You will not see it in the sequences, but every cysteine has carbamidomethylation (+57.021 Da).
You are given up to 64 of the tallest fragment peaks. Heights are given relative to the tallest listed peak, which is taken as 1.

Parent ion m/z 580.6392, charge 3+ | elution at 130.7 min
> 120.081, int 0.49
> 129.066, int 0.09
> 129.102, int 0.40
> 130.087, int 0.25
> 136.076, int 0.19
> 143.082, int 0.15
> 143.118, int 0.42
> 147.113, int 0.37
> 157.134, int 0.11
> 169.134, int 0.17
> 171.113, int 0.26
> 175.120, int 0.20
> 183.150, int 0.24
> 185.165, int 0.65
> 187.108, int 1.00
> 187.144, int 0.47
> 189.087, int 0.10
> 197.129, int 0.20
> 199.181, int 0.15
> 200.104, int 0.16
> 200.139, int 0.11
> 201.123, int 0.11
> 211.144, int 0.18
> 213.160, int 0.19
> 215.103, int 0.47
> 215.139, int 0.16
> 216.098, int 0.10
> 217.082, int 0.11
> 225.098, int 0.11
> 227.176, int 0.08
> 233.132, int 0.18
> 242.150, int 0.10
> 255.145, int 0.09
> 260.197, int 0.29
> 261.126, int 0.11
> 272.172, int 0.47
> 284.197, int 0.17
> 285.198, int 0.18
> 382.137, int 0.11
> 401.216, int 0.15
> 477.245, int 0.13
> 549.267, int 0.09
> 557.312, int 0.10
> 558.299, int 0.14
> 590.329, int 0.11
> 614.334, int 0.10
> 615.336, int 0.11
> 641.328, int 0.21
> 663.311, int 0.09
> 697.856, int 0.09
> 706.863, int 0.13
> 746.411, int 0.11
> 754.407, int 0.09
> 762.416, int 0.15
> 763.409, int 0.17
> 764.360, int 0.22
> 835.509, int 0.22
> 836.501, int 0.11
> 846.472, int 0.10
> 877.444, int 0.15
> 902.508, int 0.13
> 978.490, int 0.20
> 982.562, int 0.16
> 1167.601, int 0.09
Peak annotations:
129.102  y(1)-H2O
130.087  y(1)-NH3
143.082  b(2)
147.113  y(1)
200.104  b(3)
260.197  y(2)
641.328  y(5)
754.407  y(6)
1167.601  y(10)
Rank 1: AAGIM(+15.99)LANDLIHEDLK (very likely)
Mods: oxidation on M5 | Theoretical neutral mass: 1738.8924 Da | Error: +2.0 ppm | Intensity explained: 16% | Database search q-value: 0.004

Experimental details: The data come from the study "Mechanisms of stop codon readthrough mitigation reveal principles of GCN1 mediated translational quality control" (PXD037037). Species in the dataset: Caenorhabditis elegans and Homo sapiens. The peptides come from proteins digested with trypsin. Measured on Q Exactive HF (HCD).